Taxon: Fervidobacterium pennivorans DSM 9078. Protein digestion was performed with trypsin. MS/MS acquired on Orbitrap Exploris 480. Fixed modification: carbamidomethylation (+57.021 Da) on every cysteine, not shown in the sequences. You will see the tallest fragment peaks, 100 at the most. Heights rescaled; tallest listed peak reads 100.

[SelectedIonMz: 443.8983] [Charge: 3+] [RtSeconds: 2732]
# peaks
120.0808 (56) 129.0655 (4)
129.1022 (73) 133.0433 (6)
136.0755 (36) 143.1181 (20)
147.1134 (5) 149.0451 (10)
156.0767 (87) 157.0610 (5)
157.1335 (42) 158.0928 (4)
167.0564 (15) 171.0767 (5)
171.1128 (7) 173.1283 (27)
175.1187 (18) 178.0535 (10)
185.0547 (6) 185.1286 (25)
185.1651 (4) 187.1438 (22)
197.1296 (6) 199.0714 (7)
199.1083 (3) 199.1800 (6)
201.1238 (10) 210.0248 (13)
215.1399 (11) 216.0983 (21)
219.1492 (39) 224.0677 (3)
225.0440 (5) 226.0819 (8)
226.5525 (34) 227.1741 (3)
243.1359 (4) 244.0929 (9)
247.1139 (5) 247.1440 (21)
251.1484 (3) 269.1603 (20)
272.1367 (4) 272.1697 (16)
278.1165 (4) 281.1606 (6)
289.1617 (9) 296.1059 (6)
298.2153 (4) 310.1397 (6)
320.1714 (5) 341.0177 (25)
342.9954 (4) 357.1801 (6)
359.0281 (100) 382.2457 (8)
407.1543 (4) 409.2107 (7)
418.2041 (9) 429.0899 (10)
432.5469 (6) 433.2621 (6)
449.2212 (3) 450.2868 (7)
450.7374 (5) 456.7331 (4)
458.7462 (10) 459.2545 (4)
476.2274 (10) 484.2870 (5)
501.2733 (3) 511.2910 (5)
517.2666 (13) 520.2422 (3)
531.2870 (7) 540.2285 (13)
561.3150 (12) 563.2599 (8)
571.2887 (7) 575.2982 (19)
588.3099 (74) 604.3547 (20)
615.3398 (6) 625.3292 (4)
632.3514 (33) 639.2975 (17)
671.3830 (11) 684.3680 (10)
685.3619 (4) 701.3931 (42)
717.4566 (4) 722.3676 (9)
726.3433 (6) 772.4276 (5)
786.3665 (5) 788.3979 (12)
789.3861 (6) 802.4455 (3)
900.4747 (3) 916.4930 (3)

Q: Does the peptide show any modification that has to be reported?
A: No modification to report.

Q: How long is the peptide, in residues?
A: 11 residues.

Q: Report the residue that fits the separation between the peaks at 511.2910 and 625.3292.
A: Subtraction gives 114.0382, which matches the residue mass of asparagine (N) (114.0429).

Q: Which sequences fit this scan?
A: NEGLKYNELIH, probability 99%

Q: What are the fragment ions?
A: {"136.0755": "immonium Y", "156.0767": "y1", "216.0983": "a2", "226.0819": "b2-H2O", "244.0929": "b2", "247.1440": "y4-H2O++", "251.1484": "y2-H2O", "269.1603": "y2", "382.2457": "y3", "458.7462": "y7++", "511.2910": "y4", "625.3292": "y5", "788.3979": "y6", "916.4930": "y7"}

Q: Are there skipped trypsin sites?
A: 1; cleavage was missed after K5.